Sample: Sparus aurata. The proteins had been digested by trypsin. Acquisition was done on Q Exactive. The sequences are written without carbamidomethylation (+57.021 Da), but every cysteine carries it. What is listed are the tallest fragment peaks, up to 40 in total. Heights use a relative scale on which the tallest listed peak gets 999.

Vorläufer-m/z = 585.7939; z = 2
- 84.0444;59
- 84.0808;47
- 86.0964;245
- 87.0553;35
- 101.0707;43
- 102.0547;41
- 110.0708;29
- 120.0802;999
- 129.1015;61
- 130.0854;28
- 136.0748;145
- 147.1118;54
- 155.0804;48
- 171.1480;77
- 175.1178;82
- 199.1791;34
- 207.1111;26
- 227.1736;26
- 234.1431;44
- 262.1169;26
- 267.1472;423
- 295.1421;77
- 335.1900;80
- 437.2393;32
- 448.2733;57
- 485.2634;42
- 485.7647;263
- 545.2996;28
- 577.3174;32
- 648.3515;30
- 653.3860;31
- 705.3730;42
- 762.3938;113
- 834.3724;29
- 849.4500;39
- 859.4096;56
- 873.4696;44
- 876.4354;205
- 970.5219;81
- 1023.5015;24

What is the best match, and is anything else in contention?
FFNGGAELTSK
Confidence: 0.99

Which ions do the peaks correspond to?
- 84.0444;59 immonium E-H2O
- 84.0808;47 immonium K-NH3
- 86.0964;245 immonium L/I
- 87.0553;35 immonium N
- 101.0707;43 unassigned
- 102.0547;41 immonium E
- 110.0708;29 unassigned
- 120.0802;999 immonium F
- 129.1015;61 y1-H2O
- 130.0854;28 y1-NH3
- 136.0748;145 unassigned
- 147.1118;54 y1
- 155.0804;48 unassigned
- 171.1480;77 unassigned
- 175.1178;82 unassigned
- 199.1791;34 unassigned
- 207.1111;26 unassigned
- 227.1736;26 unassigned
- 234.1431;44 y2
- 262.1169;26 int(FN)
- 267.1472;423 a2
- 295.1421;77 b2
- 335.1900;80 y3
- 437.2393;32 unassigned
- 448.2733;57 y4
- 485.2634;42 unassigned
- 485.7647;263 unassigned
- 545.2996;28 unassigned
- 577.3174;32 y5
- 648.3515;30 y6
- 653.3860;31 unassigned
- 705.3730;42 y7
- 762.3938;113 y8
- 834.3724;29 unassigned
- 849.4500;39 unassigned
- 859.4096;56 y9-NH3
- 873.4696;44 unassigned
- 876.4354;205 y9
- 970.5219;81 unassigned
- 1023.5015;24 y10